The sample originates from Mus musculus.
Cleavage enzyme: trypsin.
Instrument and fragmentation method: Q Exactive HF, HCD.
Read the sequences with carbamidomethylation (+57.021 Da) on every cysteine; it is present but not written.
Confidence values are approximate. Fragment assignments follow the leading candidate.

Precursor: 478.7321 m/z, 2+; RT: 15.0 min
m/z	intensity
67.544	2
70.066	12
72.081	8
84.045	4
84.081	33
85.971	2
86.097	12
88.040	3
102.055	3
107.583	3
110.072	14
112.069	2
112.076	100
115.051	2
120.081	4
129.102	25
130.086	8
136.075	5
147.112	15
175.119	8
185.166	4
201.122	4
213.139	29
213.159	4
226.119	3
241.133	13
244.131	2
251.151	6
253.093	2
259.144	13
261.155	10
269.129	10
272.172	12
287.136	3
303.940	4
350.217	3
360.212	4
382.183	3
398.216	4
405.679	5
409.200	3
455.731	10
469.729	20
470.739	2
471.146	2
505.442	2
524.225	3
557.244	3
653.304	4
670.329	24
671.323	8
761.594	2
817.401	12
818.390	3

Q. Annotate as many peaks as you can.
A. imm. P = 70.066; imm. K-NH3 = 84.081; imm. H = 110.072; a1 = 112.076; imm. F = 120.081; y1-H2O = 129.102; y1-NH3 = 130.086; y1 = 147.112; y4-H2O^2 = 241.133; y2-NH3 = 244.131; a2 = 259.144; y2 = 261.155; b2-H2O = 269.129; b2 = 287.136; y3 = 398.216; b7^2 = 405.679; y7^2 = 409.200; p-H2O^2 = 469.729; y6-NH3 = 653.304; y6 = 670.329; y7 = 817.401

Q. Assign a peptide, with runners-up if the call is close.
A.
1. [+42.0106]-PFGNTHNK [99%]